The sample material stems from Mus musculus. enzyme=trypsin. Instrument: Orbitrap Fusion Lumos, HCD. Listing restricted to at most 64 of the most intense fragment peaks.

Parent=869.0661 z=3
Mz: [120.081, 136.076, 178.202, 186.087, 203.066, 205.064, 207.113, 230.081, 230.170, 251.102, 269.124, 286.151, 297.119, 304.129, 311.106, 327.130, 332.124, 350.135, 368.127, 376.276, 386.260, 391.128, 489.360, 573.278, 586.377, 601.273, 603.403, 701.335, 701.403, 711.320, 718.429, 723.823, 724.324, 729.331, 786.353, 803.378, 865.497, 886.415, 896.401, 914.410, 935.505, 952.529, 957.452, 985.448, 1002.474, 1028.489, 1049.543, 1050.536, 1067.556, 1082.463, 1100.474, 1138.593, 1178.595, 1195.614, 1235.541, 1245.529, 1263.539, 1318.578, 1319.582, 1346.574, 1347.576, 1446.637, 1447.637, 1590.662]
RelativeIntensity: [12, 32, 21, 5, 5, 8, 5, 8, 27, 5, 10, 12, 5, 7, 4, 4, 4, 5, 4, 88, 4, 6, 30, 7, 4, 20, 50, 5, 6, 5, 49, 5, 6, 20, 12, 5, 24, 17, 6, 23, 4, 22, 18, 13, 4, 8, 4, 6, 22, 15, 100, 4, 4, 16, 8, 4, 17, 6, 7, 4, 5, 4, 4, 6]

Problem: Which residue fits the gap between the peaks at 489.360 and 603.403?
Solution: Gap of 114.043 observed, consistent with residue mass 114.043 for asparagine (N).

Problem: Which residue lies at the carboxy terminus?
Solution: Residue: lysine (K).

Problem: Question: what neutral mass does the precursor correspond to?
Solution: 2604.176 Da, i.e. (m/z − 1.00728) × 3.

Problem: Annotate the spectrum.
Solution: 376.276 y1 +K(tmt), 489.360 y2 +I, 603.403 y3 +N, 718.429 y4 +D, 865.497 y5 +F, 952.529 y6 +S, 1067.556 y7 +D, 1138.593 y8 +A, 1195.614 y9 +G, 286.151 b2 +ER, 601.273 b4 +WE, 729.331 b5 +Q, 786.353 b6 +G, 914.410 b7 +Q, 985.448 b8 +A, 1100.474 b9 +D, 1263.539 b10 +Y, 586.377 y3-NH3, 701.403 y4-NH3, 935.505 y6-NH3, 1049.543 y7-H2O, 1050.536 y7-NH3, 1178.595 y9-NH3, 269.124 b2-NH3, 711.320 b5-H2O, 896.401 b7-H2O, 1082.463 b9-H2O, 1245.529 b10-H2O, 1346.574 b11-CH4SO, 573.278 a4, 701.335 a5, 886.415 a7, 957.452 a8, 1235.541 a10, 186.087 QG internal, 203.066 DS internal, 205.064 M(ox)G internal, 311.106 YM(ox) internal, 350.135 ADY internal, 368.127 YM(ox)G internal, 391.128 M(ox)GAD internal, 120.081 immonium F, 136.076 immonium Y, 230.170 cleaved tag, 1347.576 b11-CH4SO+i

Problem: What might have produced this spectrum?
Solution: ERWEQGQADYM(ox)GADSFDNIK(tmt) - 0.99

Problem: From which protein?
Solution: Glycogenin-1 (Gyg1, Q9R062), residues 306 to 325.

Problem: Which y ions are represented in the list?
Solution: y1, y2, y3, y4, y5, y6, y7, y8 and y9.

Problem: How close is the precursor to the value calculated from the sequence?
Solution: Theory gives m/z 869.0657; the error is then +0.4 ppm.

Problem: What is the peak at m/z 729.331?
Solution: The m/z 729.331 peak is b5, meaning the first 5 residues (ERWEQ), charge 1+.